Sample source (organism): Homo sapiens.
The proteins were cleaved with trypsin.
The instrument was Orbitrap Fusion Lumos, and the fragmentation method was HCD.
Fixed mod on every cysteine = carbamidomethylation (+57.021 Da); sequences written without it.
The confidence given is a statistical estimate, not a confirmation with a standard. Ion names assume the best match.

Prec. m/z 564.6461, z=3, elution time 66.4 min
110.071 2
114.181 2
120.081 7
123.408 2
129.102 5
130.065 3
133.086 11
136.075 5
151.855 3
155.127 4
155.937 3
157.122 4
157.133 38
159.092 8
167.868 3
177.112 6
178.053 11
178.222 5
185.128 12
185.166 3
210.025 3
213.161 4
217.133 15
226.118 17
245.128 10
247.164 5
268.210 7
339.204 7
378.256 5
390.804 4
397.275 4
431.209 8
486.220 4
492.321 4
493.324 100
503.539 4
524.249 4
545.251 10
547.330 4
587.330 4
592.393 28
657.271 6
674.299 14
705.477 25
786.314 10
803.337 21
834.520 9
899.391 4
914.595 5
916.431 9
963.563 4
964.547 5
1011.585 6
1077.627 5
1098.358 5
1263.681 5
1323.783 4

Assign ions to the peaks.
- Imm-F, 120.081
- y1, 155.127
- a2, 157.133
- Imm-W, 159.092
- b2, 185.128
- int(IV-CO), 185.166
- int(IV), 213.161
- int(PF-CO), 217.133
- int(PQ), 226.118
- int(PF), 245.128
- y4(2+), 247.164
- y2, 268.210
- int(PQI), 339.204
- int(PFW), 431.209
- int(NEEI), 486.220
- y4, 493.324
- int(PFWN), 545.251
- y5, 592.393
- int(PFWNE), 674.299
- y6, 705.477
- int(PFWNEE), 803.337
- y7, 834.520
- y8, 963.563
- y10, 1263.681

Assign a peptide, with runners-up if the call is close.
ALPFWNEEIVPQIK[+8.0142] (confidence 99%)

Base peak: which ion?
The m/z 493.324 peak is y4, meaning the last 4 residues (PQIK), charge 1+.

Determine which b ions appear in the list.
b2.

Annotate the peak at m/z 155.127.
That peak, m/z 155.127, is y1: the last residue (K), charge 1+.

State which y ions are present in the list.
y1, y2, y4, y5, y6, y7, y8 and y10.